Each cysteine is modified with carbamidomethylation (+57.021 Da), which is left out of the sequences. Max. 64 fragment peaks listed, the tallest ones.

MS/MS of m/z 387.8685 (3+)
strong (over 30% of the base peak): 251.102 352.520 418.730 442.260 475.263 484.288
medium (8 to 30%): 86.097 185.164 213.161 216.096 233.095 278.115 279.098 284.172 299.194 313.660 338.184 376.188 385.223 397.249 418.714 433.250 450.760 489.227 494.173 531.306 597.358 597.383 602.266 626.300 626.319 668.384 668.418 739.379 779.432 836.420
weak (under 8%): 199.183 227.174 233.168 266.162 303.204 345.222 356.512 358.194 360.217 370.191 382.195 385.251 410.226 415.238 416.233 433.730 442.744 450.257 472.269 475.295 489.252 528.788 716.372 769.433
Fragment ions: 284.172 = y2 +HK; 397.249 = y3 +L; 484.288 = y4 +S; 597.383 = y5 +L; 299.194 = y5²⁺; 668.418 = y6 +A; 442.260 = y8²⁺ +NT; 279.098 = b2 +DY; 266.162 = y2-H2O; 433.250 = y8-H2O²⁺; 251.102 = a2; 382.195 = precursor-NH3³⁺; 338.184 = internal SLH; 385.251 = internal ALSL; 86.097 = imm. L/I
Top hit: DYNTALSLHK
Estimated probability: 98%
Modifications: none
Formula: C51H80N14O17
Calculated monoisotopic mass: 1160.5826 Da
Precursor mass error: +0.9 ppm
Matched intensity: 39%
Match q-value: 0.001
Protein match: RNA-binding protein 12B (RBM12B, Q8IXT5)
Organism: Homo sapiens
Observed mass: 1160.584 Da
Residues the ladder does not order: D1-Y2, N3-T4, H9-K10

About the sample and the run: Source species: Homo sapiens. Sample details: material: induced pluripotent stem cells; strain: 32R1-P32. Digested with trypsin. Data were collected on TripleTOF 5600.